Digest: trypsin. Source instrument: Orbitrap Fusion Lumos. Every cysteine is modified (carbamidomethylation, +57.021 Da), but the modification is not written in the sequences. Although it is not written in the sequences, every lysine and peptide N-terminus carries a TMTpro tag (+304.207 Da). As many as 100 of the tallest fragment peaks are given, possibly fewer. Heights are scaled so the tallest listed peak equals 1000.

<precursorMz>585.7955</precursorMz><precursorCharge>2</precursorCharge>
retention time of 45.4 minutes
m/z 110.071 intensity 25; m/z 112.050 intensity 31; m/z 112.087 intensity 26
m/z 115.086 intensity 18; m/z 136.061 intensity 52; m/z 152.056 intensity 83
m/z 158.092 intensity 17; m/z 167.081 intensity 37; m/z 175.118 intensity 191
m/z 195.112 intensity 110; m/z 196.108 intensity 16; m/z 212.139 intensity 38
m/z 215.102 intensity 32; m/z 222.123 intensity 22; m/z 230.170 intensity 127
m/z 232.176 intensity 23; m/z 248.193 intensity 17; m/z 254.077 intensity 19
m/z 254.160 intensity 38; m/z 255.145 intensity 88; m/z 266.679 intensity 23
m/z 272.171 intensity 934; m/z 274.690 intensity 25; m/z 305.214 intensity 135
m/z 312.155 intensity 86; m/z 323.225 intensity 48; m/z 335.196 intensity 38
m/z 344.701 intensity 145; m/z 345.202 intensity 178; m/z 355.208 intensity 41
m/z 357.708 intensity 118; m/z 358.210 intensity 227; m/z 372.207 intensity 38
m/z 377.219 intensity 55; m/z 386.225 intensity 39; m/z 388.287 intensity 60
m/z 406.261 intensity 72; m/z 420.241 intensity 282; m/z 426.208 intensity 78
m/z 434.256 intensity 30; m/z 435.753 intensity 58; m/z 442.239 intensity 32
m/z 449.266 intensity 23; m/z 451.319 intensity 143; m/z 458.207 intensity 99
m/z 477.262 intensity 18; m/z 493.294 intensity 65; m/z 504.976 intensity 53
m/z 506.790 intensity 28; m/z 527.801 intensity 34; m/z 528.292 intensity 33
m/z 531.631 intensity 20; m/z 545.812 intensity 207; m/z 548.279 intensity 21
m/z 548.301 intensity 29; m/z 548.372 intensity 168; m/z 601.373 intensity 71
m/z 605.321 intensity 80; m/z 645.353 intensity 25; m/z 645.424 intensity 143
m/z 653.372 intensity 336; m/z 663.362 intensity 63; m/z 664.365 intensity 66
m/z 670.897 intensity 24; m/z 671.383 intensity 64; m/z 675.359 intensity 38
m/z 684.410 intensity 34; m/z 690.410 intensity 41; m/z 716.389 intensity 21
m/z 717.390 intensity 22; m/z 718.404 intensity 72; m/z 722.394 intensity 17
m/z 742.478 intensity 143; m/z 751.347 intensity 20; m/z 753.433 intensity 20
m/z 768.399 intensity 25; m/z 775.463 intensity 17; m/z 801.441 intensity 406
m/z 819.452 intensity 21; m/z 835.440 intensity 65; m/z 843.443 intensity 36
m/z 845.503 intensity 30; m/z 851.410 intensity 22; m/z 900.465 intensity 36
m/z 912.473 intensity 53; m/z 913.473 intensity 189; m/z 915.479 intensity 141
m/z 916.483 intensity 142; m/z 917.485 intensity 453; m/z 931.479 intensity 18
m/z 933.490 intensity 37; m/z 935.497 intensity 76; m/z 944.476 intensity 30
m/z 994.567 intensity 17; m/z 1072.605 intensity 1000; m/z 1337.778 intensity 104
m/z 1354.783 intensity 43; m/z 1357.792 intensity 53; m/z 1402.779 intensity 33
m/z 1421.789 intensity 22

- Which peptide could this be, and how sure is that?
  1. DQGLT[Phospho]RP: 0.95

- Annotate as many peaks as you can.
  272.17 (y2); 751.35 (y6); 420.24 (b1); 548.30 (b2); 605.32 (b3); 718.40 (b4); 254.16 (y2-H2O); 255.15 (y2-NH3); 355.21 (y3-H3PO4); 653.37 (y6-H3PO4); 801.44 (b5-H3PO4); 690.41 (a4); 112.09 (Imm-R-NH3); 305.21 (tag ion)

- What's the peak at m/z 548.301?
  The ion b2 accounts for m/z 548.301: the first 2 residues (DQ), charge 1+.

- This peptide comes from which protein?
  U3 small nucleolar RNA-associated protein 25 homolog (Utp25, Q8BTT6), residues 363 to 369.